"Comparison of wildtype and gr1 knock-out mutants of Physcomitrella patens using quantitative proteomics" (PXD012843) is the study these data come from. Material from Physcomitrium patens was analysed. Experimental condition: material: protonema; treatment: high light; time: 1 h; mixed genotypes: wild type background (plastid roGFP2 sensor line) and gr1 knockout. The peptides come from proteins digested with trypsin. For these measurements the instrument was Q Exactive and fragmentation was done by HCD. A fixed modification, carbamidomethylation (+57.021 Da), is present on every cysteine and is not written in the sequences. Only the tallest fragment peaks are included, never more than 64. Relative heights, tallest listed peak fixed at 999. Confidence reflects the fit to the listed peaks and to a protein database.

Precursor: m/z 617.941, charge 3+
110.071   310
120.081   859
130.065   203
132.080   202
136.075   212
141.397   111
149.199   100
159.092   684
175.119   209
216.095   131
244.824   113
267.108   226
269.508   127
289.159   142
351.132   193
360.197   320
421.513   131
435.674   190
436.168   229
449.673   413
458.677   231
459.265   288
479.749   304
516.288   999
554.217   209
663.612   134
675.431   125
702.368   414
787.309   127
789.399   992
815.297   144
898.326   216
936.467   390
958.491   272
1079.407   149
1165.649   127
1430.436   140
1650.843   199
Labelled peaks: {"175.119": "y1 +R", "289.159": "y2 +N", "360.197": "y3 +A", "459.265": "y4 +V", "516.288": "y5 +G", "702.368": "y6 +W", "789.399": "y7 +S", "936.467": "y8 +F", "267.108": "b2 +HE", "554.217": "b5 +TAD", "351.132": "b6^2+ +M[Oxidation]", "815.297": "b7 +N", "458.677": "b8^2+ +T", "898.326": "b8-18", "449.673": "b8-18^2+", "110.071": "Imm-H", "120.081": "Imm-F", "159.092": "Imm-W"}
Proposed sequence: HETADM[Oxidation]NTFSWGVANR - confident, 99%
Mods: oxidation on M6
Molecular formula: C78H114N24O27S
Calculated mass: 1850.8006 Da
Intensity explained: 69%
Backbone bonds with an ion: 12 of 15
Measured neutral mass: 1850.801 Da
Order not shown by the fragments: H1-E2, T3-D5